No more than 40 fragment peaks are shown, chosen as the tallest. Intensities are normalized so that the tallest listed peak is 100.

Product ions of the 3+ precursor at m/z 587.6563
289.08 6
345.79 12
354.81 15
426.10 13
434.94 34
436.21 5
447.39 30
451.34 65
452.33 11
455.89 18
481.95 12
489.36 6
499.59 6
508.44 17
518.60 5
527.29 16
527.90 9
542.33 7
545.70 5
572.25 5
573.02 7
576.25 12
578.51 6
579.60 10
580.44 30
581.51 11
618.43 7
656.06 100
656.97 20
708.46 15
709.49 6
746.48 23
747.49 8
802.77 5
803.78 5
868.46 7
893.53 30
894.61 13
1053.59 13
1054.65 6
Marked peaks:
451.34 y(1)
580.44 y(2)
708.46 y(3)
354.81 y(3)^2+
868.46 y(4)
434.94 y(4)^2+
508.44 y(5)^2+
572.25 y(6)^2+
489.36 b(2)
618.43 b(3)
746.48 b(4)
893.53 b(5)
447.39 b(5)^2+
1053.59 b(6)
527.29 b(6)^2+
656.06 b(8)^2+
452.33 y(1) isotope
581.51 y(2) isotope
709.49 y(3) isotope
747.49 b(4) isotope
894.61 b(5) isotope
1054.65 b(6) isotope
Match: (tmtpro)-AIEQFC(cam)QEK(tmtpro) (99%)
Modified residues: a TMTpro tag on the N-terminus, carbamidomethylation on C6 and a TMTpro tag on K9 | Bond coverage: 7 of 8 | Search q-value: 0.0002 | Source protein: Adenylate cyclase type 9 (ADCY9, O60503) | Taxon: Homo sapiens | Neutral mass: 1759.947 Da

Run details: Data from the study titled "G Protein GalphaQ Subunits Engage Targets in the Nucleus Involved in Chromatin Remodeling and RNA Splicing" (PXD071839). Sampled organism(s): Homo sapiens. Conditions of this sample: strain: HEK293A; material: cells; extract: streptavidin pulldown of biotinylated proteins; multiplexed conditions: Galphaq(Q209L)-TurboID, Galphaq(wild type)-TurboID, TurboID-CaaX control. The sample was digested using trypsin. Spectra from Orbitrap Fusion, fragmentation method CID. The fragment scans are low resolution (about ±0.5 m/z).